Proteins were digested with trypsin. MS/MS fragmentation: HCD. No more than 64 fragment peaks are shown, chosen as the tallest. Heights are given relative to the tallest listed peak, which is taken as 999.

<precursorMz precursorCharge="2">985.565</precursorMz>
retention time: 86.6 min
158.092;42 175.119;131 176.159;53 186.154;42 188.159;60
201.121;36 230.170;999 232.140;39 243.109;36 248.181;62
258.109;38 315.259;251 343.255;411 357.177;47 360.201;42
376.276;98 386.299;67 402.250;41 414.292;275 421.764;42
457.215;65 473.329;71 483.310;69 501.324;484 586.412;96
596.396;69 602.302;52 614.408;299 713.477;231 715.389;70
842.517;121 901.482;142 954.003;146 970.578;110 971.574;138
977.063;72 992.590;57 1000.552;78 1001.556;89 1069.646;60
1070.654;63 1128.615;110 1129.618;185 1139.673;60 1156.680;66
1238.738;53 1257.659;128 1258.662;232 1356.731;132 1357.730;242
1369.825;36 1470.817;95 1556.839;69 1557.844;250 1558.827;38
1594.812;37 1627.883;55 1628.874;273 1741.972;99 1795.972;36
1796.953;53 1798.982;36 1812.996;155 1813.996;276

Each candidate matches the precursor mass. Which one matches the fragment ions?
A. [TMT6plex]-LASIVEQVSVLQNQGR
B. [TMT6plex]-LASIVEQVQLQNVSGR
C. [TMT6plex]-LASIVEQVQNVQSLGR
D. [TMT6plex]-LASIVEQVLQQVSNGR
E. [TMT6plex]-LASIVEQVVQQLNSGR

Option A. Matched fragment ions of the b and y series: 21 for A, 17 for B, 17 for C, 17 for D and 17 for E.

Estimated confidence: 99%
Assignments: 158.092 (y1-NH3) | 175.119 (y1) | 230.170 (intact tag) | 232.140 (y2) | 243.109 (internal QN) | 258.109 (internal EQ) | 315.259 (a1) | 343.255 (b1) | 357.177 (internal VEQ) | 360.201 (y3) | 386.299 (a2) | 414.292 (b2) | 457.215 (y4-NH3) | 473.329 (a3) | 483.310 (b3-H2O) | 501.324 (b3) | 586.412 (a4) | 596.396 (b4-H2O) | 602.302 (y5) | 614.408 (b4) | 713.477 (b5) | 715.389 (y6) | 842.517 (b6) | 901.482 (y8) | 970.578 (b7) | 977.063 (precursor-NH3^2) | 1000.552 (y9) | 1001.556 (y9 13C) | 1069.646 (b8) | 1070.654 (b8 13C) | 1128.615 (y10) | 1156.680 (b9) | 1257.659 (y11) | 1356.731 (y12) | 1556.839 (y14) | 1627.883 (y15)